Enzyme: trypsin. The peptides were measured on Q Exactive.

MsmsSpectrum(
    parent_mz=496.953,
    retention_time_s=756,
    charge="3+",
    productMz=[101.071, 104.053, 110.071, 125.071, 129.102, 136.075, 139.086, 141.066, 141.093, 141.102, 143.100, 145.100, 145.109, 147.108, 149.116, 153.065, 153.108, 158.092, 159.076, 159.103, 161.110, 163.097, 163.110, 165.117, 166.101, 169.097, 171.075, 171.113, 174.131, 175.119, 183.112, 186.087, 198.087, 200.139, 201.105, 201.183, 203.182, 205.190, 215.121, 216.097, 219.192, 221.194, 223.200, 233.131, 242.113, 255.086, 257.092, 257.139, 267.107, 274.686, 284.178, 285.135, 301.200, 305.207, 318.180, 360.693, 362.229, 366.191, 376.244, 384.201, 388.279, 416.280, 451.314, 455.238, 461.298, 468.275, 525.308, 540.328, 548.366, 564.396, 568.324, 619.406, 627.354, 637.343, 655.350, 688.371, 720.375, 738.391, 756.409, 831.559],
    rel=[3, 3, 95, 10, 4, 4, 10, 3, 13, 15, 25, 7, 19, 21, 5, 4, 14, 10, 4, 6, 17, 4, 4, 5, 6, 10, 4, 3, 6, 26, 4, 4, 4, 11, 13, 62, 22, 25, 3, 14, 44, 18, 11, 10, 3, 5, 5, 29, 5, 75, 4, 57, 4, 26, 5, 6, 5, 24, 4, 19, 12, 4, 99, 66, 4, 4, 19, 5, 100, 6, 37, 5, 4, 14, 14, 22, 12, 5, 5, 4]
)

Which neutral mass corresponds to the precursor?
1487.837 Da, where the mass equals 3 times (m/z − 1.00728).

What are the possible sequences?
HFVALSTNAPK[iTRAQ8plex] (0.99)

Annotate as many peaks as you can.
451.314 y1; 548.366 y2; 274.686 y2²⁺; 619.406 y3; 285.135 b2; 384.201 b3; 455.238 b4; 568.324 b5; 655.350 b6; 756.409 b7; 366.191 b3-H2O; 637.343 b6-H2O; 738.391 b7-H2O; 257.139 a2; 540.328 a5; 627.354 a6; 141.102 internal AP-CO; 158.092 internal NA-CO; 169.097 internal AP; 171.113 internal VA; 186.087 internal NA; 198.087 internal TN-H2O; 216.097 internal TN; 318.180 internal FVA; 110.071 imm H

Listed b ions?
b2, b3, b4, b5, b6 and b7.

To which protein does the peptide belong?
Glucose-6-phosphate isomerase (Q6SXN2), residues 68 to 78.